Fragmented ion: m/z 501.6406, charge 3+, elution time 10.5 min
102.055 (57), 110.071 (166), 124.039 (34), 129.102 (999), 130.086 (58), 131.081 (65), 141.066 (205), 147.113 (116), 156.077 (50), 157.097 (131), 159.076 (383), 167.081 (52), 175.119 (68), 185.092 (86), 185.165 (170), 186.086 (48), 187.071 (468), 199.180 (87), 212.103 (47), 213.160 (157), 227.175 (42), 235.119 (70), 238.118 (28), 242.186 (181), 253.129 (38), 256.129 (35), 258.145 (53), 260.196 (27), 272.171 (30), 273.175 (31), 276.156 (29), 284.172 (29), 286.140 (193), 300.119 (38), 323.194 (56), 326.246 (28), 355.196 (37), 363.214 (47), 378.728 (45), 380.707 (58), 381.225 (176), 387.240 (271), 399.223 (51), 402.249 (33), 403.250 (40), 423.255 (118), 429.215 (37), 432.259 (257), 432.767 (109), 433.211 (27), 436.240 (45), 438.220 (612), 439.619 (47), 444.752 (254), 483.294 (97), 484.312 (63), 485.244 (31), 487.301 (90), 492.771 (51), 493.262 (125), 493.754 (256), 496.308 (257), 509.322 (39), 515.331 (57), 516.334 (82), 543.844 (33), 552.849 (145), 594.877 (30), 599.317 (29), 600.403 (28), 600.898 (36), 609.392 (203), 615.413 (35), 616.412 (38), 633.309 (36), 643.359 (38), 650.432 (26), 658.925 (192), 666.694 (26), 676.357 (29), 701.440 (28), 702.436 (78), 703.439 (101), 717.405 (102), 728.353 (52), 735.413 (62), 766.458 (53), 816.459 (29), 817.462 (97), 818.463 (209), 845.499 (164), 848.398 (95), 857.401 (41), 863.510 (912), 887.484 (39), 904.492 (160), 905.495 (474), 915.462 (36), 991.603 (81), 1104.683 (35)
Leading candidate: GQ(+0.98)VIIKPGTVKPHK
Est. probability: 0.98
Theoretical neutral mass: 1501.8980 Da; Explained intensity: 48%; Bonds covered: 10 of 13; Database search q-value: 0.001; Protein: Elongation factor Tu (tuf, B2UQY9); Location: 290-303; Precursor neutral mass: 1501.900 Da; Order not shown by the fragments: G1-Q2, G8-V10
Interpreted peaks:
147.113,y(1)+
284.172,y(2)+
381.225,y(3)+
509.322,y(4)+
766.458,y(7)+
863.510,y(8)+
432.259,y(8)++
991.603,y(9)+
496.308,y(9)++
1104.683,y(10)+
552.849,y(10)++
609.392,y(11)++
658.925,y(12)++
439.619,y(12)+++
187.071,b(2)+
286.140,b(3)+
399.223,b(4)+
129.102,y(1)-H2O+
130.086,y(1)-NH3+
363.214,y(3)-H2O+
845.499,y(8)-H2O+
423.255,y(8)-H2O++
487.301,y(9)-H2O++
543.844,y(10)-H2O++
159.076,a(2)+
258.145,a(3)+
238.118,internal PGT-H2O
256.129,internal PGT
326.246,internal VII
355.196,internal PGTV
483.294,internal PGTVK
110.071,immonium H

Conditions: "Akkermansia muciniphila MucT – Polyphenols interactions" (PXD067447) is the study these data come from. Organism: Akkermansia muciniphila ATCC BAA-835. The sample: strain: MucT (ATCC BAA-835); material: cells; medium: basal medium; treatment: vehicle control; time: 21 h. Protein digestion was performed with trypsin. MS instrument: Orbitrap Exploris 480 | fragmentation: HCD.